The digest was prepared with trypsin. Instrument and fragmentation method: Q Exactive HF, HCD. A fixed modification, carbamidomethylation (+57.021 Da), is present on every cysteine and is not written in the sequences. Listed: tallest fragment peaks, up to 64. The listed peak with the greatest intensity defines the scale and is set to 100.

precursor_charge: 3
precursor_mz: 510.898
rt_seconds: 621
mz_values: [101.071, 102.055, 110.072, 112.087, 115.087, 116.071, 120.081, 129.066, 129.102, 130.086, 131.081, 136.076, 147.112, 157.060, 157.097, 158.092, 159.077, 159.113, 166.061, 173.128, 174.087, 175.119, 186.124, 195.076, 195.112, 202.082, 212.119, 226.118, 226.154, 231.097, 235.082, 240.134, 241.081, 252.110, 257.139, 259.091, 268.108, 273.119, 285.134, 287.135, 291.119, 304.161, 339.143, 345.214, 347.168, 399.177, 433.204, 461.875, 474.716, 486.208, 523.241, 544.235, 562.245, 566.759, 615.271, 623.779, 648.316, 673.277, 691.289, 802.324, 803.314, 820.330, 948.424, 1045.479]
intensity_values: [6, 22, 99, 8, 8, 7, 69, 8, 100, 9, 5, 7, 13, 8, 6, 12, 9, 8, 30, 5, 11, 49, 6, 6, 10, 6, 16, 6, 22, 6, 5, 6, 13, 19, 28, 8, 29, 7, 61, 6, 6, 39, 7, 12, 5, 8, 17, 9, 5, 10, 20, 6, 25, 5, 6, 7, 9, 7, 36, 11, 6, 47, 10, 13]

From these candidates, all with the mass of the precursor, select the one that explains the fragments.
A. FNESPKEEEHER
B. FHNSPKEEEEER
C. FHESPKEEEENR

Answer: B

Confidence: 99%
Interpreted peaks: [(102.06, "immonium E"), (110.07, "immonium H"), (112.09, "immonium R-NH3"), (120.08, "immonium F"), (158.09, "y1-NH3"), (174.09, "internal NS-CO"), (175.12, "y1"), (202.08, "internal NS"), (226.15, "internal PK"), (231.10, "internal EE-CO"), (241.08, "internal EE-H2O"), (252.11, "internal HN"), (257.14, "a2"), (259.09, "internal EE"), (285.13, "b2"), (287.14, "y2-NH3"), (304.16, "y2"), (339.14, "internal HNS"), (399.18, "b3"), (433.20, "y3"), (461.88, "y11³⁺"), (474.72, "y7²⁺"), (486.21, "b4"), (523.24, "y8²⁺"), (544.24, "y4-H2O"), (562.25, "y4"), (566.76, "y9²⁺"), (615.27, "y10-NH3²⁺"), (623.78, "y10²⁺"), (673.28, "y5-H2O"), (691.29, "y5"), (802.32, "y6-H2O"), (820.33, "y6"), (948.42, "y7"), (1045.48, "y8")]